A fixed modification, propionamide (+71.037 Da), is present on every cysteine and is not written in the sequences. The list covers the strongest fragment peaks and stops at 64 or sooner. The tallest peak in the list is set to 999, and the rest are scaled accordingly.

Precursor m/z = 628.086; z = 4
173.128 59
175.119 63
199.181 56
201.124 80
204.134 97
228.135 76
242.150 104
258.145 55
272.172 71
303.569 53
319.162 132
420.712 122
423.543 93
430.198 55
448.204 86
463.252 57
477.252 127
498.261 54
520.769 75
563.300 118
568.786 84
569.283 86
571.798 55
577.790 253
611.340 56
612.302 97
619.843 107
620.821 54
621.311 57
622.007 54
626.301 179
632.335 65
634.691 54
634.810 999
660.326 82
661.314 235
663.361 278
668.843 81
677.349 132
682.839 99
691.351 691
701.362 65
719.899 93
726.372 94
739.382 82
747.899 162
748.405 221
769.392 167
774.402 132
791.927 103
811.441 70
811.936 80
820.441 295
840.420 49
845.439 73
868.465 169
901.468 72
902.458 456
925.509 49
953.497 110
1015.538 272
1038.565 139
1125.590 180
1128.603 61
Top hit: FRGHLDNISNNLLIGAINVEN(deam)GK
Match probability: 98%
Other candidates: none found
Modified residues: deamidation on N21; Calculated monoisotopic mass: 2508.3085 Da; Intensity explained: 68%; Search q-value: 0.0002; From protein: Aconitate hydratase, mitochondrial (ACO2, P20004); Location: 606-628; Organism: Bos taurus; Neutral mass: 2508.315 Da
Peak annotations:
int(IS-CO)	173.128
int(IS)	201.124
y2+	204.134
int(NI)	228.135
int(IGA)	242.150
y3+	319.162
b7++	420.712
b11+++	423.543
y4-H2O+	430.198
y4+	448.204
b8++	477.252
b4+	498.261
b9++	520.769
b10-H2O++	568.786
b10-NH3++	569.283
b10++	577.790
b5+	611.340
b11-NH3++	626.301
b11++	634.810
y6+	661.314
b12-NH3++	682.839
b12++	691.351
b6+	726.372
b13-NH3++	739.382
b13++	747.899
b13++ 13C	748.405
b21+++	769.392
y7+	774.402
b7+	840.420
y8+	845.439
b16++	868.465
y9+	902.458
b8+	953.497
y10+	1015.538

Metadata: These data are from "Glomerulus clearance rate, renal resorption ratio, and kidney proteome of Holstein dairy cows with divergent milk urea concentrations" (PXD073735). Organism(s): Bos taurus. Experimental condition: strain: German Holstein; material: kidney cortex and medulla; medium: total mixed ration, 15% crude protein. Proteins were digested with trypsin. MS/MS acquired on Q Exactive HF.